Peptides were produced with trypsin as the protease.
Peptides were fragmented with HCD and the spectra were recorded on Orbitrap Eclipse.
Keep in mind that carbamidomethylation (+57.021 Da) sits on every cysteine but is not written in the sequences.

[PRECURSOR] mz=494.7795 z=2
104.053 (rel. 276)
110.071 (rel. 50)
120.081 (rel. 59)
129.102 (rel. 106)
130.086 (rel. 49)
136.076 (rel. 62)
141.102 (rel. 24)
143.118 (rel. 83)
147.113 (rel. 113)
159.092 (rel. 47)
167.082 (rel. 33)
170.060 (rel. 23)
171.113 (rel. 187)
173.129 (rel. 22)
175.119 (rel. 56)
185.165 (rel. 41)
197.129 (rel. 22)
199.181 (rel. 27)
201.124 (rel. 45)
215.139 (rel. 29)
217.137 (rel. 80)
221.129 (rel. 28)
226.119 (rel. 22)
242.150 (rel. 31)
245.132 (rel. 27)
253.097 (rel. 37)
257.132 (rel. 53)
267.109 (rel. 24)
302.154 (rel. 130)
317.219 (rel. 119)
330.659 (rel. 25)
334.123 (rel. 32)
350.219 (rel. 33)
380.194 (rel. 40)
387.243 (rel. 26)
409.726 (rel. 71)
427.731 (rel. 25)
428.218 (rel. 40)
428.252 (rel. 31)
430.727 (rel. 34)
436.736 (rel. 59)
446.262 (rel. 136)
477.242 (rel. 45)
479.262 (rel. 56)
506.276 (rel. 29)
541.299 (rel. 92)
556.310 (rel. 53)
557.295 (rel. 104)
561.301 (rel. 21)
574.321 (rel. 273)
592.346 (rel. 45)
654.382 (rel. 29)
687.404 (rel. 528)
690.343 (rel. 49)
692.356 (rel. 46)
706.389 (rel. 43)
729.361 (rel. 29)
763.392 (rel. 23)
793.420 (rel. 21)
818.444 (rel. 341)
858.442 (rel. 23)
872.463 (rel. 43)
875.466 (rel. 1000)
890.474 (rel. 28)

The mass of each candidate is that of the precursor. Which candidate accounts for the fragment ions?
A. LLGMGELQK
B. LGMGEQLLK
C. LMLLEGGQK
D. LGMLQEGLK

D, which is LGMLQEGLK. Matched b and y fragment ions: 3 for A, 8 for B, 3 for C and 11 for D.

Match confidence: almost certain, 99%
Fragment annotation: y(1) 147.113, y(3) 317.219, y(4) 446.262, y(5) 574.321, y(6) 687.404, y(7) 818.444, y(7)++ 409.726, y(8) 875.466, b(2) 171.113, b(3) 302.154, b(7) 729.361, y(1)-H2O 129.102, y(1)-NH3 130.086, y(4)-H2O 428.252, y(5)-H2O 556.310, y(5)-NH3 557.295, y(8)-NH3 858.442, a(2) 143.118, internal-ML-CO 217.137, internal-LQ 242.150, internal-ML 245.132, internal-LQEG 428.218, immonium M 104.053